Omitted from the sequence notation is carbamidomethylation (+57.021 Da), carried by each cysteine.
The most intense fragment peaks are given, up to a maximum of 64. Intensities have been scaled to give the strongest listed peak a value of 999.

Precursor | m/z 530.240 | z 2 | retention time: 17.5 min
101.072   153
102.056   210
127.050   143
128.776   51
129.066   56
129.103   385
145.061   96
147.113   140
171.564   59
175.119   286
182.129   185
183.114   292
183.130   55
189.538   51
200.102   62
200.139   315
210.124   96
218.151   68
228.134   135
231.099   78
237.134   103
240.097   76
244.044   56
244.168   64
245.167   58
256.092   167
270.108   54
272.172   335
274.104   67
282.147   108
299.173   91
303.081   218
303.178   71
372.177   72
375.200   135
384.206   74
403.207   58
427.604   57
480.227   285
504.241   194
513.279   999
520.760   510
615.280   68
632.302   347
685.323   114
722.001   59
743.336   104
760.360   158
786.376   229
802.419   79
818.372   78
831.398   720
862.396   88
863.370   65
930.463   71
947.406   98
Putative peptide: GSETGDPGSPR
Confidence in the match: confident, 99%
Also possible: -
Chemical formula: C41H66N14O19
Monoisotopic mass: 1058.4629 Da
Intensity explained: 30%
Species: Homo sapiens
Measured neutral mass: 1058.465 Da
Order taken from the database: G1-S2, G5-D6, P7-S9
Peak identities:
101.072   153 unassigned
102.056   210 Imm-E
127.050   143 b2-H2O
128.776   51 unassigned
129.066   56 unassigned
129.103   385 unassigned
145.061   96 b2
147.113   140 unassigned
171.564   59 unassigned
175.119   286 y1
182.129   185 unassigned
183.114   292 unassigned
183.130   55 unassigned
189.538   51 unassigned
200.102   62 unassigned
200.139   315 unassigned
210.124   96 unassigned
218.151   68 unassigned
228.134   135 unassigned
231.099   78 unassigned
237.134   103 unassigned
240.097   76 unassigned
244.044   56 unassigned
244.168   64 unassigned
245.167   58 unassigned
256.092   167 b3-H2O
270.108   54 internal GDP
272.172   335 y2
274.104   67 b3
282.147   108 unassigned
299.173   91 unassigned
303.081   218 unassigned
303.178   71 unassigned
372.177   72 unassigned
375.200   135 unassigned
384.206   74 unassigned
403.207   58 unassigned
427.604   57 unassigned
480.227   285 unassigned
504.241   194 unassigned
513.279   999 y5
520.760   510 unassigned
615.280   68 unassigned
632.302   347 unassigned
685.323   114 y7
722.001   59 unassigned
743.336   104 unassigned
760.360   158 unassigned
786.376   229 y8
802.419   79 unassigned
818.372   78 unassigned
831.398   720 unassigned
862.396   88 unassigned
863.370   65 unassigned
930.463   71 unassigned
947.406   98 unassigned
Probably co-isolated: QVAQQEAER, 2+, precursor 529.77. Ions: 228.134 (b2); 299.173 (b3); 375.200 (y3); 504.241 (y4); 632.302 (y5); 760.360 (y6); 831.398 (y7); 930.463 (y8)

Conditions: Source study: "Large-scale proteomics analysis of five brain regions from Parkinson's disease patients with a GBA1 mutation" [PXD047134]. The material is from Homo sapiens. Experimental condition: material: brain tissue; clinical group: idiopathic Parkinson's disease. The protease used was trypsin. The peptide ions were fragmented by HCD; the mass spectrometer was Q Exactive HF.